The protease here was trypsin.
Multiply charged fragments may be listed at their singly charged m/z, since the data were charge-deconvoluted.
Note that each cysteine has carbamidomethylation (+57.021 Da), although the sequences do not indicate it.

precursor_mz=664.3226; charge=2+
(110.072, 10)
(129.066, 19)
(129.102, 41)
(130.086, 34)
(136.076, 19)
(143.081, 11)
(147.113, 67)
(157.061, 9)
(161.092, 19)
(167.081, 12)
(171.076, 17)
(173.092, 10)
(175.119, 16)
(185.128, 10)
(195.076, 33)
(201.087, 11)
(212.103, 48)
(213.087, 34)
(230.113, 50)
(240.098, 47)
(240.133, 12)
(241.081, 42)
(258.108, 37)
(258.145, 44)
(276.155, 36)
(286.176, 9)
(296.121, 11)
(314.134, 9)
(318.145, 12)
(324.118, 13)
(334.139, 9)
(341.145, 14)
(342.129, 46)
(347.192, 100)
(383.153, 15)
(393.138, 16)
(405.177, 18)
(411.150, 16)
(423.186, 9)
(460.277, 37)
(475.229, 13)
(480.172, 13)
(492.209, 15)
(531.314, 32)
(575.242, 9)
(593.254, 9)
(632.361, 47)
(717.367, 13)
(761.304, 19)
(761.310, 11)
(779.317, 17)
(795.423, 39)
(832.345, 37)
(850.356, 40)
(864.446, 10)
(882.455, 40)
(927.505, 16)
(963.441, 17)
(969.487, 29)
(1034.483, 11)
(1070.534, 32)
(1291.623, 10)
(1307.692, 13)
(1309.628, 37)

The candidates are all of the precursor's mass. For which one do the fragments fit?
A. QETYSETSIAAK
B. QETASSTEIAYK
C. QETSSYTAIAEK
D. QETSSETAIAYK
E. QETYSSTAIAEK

Best fit: C
Matched fragment ions of the b and y series: 4 for A, 4 for B, 11 for C, 6 for D and 9 for E.

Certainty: 0.99
Peak identities: 129.10 is y1-18, 130.09 is y1-17, 136.08 is Y immonium, 147.11 is y1, 173.09 is int TA, 185.13 is int AI, 201.09 is int AE, 230.11 is a2, 240.10 is b2-18, 241.08 is b2-17, 258.11 is b2, 258.15 is y2-18, 276.16 is y2, 286.18 is int TAI, 341.15 is b3-18, 342.13 is b3-17, 347.19 is y3, 423.19 is int SYTA, 460.28 is y4, 531.31 is y5, 632.36 is y6, 779.32 is b7-18, 795.42 is y7, 850.36 is b8-18, 864.45 is y8-18, 882.46 is y8, 963.44 is b9-18, 969.49 is y9, 1034.48 is b10-18, 1070.53 is y10